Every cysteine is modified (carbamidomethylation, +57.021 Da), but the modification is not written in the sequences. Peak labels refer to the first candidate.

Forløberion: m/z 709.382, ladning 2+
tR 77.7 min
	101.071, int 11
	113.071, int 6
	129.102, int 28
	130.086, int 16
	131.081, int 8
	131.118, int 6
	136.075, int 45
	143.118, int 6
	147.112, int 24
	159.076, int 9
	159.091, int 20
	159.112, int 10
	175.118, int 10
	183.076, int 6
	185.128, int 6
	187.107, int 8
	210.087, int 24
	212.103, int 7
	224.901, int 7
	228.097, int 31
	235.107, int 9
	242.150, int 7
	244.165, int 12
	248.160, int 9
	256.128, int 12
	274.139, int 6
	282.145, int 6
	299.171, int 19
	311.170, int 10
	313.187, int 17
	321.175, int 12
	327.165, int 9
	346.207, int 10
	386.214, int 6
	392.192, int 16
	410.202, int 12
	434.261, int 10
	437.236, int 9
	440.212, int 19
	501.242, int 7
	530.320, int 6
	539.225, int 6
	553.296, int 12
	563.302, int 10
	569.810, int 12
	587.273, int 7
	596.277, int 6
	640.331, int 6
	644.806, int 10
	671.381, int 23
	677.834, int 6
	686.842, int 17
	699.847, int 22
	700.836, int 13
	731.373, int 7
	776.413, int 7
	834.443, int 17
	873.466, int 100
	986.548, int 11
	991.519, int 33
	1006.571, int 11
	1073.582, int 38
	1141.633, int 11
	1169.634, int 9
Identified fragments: {"y1+ +K": 147.112, "y3+ +SS": 321.175, "y4+ +I": 434.261, "y5+ +E": 563.302, "y7+ +NV": 776.413, "y8+ +P": 873.466, "y8++": 437.236, "y9+ +L": 986.548, "y10+ +S": 1073.582, "b2+ +AS": 159.076, "y1-H2O+": 129.102, "y1-NH3+": 130.086, "b3-H2O+": 228.097, "b4-H2O+": 327.165, "a2+": 131.081, "int(SSV-H2O)": 256.128, "int(SSV)": 274.139, "int(PNV)": 311.170, "int(PNVE)": 440.212, "int(PNVEI)": 553.296, "int(PNVEIS)": 640.331}
Best match: ASSVSLPNVEISSK [99%]
Theoretical neutral mass: 1416.7460 Da
Share of listed intensity explained: 43%
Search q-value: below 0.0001
Precursor neutral mass: 1416.749 Da

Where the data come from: Sample details: organism: Arabidopsis thaliana; strain: Col-0; material: purified chloroplasts from rosette leaves; time: about 9 weeks after sowing; medium: potting mix, short day (10 h light); extract: PreOmics iST lysis, S-trap tryptic digest. Enzyme: trypsin. The spectra come from Q Exactive HF, and fragmentation was by HCD.